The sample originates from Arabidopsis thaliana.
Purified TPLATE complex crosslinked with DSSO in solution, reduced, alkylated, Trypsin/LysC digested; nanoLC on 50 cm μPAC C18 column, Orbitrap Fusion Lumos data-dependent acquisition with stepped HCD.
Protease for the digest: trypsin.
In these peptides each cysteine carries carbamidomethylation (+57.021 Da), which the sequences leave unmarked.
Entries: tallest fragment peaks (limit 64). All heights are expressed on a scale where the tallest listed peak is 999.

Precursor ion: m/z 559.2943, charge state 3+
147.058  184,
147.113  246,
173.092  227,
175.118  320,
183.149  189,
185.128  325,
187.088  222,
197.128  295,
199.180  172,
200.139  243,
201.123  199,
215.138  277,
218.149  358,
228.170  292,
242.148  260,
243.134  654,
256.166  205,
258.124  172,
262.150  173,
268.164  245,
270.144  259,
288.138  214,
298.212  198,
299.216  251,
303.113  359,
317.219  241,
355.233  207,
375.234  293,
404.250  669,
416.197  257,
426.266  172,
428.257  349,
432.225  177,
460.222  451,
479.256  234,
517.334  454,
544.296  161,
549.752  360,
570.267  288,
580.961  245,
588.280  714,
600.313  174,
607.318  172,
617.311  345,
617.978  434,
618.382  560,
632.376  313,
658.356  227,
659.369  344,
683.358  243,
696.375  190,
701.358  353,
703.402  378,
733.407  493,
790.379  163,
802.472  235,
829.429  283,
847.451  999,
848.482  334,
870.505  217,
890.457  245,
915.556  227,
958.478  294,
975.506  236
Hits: unidentified